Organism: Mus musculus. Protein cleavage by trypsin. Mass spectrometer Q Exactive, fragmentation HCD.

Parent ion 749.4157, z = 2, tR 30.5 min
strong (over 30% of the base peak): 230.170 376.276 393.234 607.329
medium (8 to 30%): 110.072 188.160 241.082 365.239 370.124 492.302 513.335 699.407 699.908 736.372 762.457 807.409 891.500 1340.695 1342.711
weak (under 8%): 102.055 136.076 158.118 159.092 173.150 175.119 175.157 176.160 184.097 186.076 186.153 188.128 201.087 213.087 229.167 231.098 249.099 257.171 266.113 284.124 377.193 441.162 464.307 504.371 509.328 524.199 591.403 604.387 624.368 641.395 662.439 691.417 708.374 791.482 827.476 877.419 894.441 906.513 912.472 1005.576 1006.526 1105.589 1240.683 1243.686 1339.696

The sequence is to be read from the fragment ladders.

The precursor ion at m/z 749.4157 carries charge 2+, so its neutral mass is 1496.817 Da.

Here is the y series, read from the C-terminus and starting from water plus a proton (19.018):
y1 376.276: +357.258 = K(+229.16)
y(n) 604.387: +228.111 = a gap (could be D + L/I, or E + V, or M + P, in either order)
y(n) 691.417: +87.030 = S
y(n) 762.457: +71.040 = A
y(n) 891.500: +129.043 = E
y(n) 1006.526: +115.026 = D
y(n) 1105.589: +99.063 = V
From: last y ion; to: whole peptide (MH+); difference: 392.24 = Y with the terminal +229.16

For the b series, read from the N-terminus and start from a proton (1.007):
b1 393.234: +392.227 = Y with the terminal +229.16
b2 492.302: +99.068 = V
b3 607.329: +115.027 = D
b4 736.372: +129.043 = E
b5 807.409: +71.037 = A
b6 894.441: +87.032 = S
Subtracting water and the last b ion from MH+: 585.37 = a stretch of undetermined residues

Partial sequence: (tmt)-YVDEAS{228.111}K(tmt).

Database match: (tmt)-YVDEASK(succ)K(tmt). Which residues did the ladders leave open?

K(succ) accounts for the 228.111 gap (calc. 228.111).
The peptide's calculated mass is 1496.813 Da.

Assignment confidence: probable, 90%
Peak identities: 102.055 = E immonium, 136.076 = Y immonium, 230.170 = cleaved tag, 365.239 = a1, 376.276 = y1, 393.234 = b1, 464.307 = a2, 492.302 = b2, 604.387 = y2, 607.329 = b3, 691.417 = y3, 708.374 = a4, 736.372 = b4, 762.457 = y4, 807.409 = b5, 891.500 = y5, 894.441 = b6, 1006.526 = y6, 1105.589 = y7